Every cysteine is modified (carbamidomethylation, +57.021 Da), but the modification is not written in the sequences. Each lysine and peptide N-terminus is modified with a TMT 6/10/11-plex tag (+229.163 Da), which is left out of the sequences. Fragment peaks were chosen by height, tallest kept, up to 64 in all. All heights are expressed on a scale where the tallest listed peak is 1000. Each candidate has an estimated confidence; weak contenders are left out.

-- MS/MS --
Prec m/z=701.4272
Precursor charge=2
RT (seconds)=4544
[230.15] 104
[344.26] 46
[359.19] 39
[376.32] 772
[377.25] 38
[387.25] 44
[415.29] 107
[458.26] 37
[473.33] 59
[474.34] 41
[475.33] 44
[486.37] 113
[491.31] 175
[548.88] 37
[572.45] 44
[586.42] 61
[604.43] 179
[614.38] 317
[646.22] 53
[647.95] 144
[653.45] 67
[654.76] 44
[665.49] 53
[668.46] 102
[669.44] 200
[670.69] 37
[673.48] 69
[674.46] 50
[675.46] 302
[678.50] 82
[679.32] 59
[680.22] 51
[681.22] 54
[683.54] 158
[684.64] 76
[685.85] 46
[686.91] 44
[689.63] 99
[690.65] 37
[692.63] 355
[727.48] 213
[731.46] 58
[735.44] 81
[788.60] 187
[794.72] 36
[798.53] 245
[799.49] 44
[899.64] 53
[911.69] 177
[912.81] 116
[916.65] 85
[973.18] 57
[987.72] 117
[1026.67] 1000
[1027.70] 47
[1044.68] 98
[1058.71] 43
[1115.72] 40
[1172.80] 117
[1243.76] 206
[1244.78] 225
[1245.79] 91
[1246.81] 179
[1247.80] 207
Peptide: GGAAQLALDK
How sure: 0.99
Mods: only the fixed ones
Calculated mass: 1400.8393 Da
Precursor mass error: +0.4 ppm
Backbone bonds with an ion: 9 of 9
Protein match: Very long-chain specific acyl-CoA dehydrogenase, mitochondrial (ACADVL, P49748)
Protein's organism: Homo sapiens
Observed mass: 1400.840 Da
Specificity: one end was not made by the enzyme
Fragment assignments: 344.26 b2, 376.32 y1, 377.25 y1 13C, 387.25 a3, 415.29 b3, 458.26 a4, 473.33 y2-H2O, 486.37 b4, 491.31 y2, 604.43 y3, 614.38 b5, 675.46 y4, 692.63 prec-H2O^2+, 727.48 b6, 788.60 y5, 798.53 b7, 799.49 b7 13C, 899.64 y6-NH3, 911.69 b8, 912.81 b8 13C, 916.65 y6, 987.72 y7, 1026.67 b9, 1027.70 b9 13C, 1058.71 y8, 1115.72 y9

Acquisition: Species: Homo sapiens. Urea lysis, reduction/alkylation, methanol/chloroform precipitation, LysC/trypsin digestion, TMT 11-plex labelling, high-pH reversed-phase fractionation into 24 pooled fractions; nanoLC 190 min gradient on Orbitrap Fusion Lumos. Proteolytic enzyme: trypsin. Fragment spectra were generated by CID and measured on Orbitrap Fusion Lumos. Fragment tolerance: 0.5 m/z.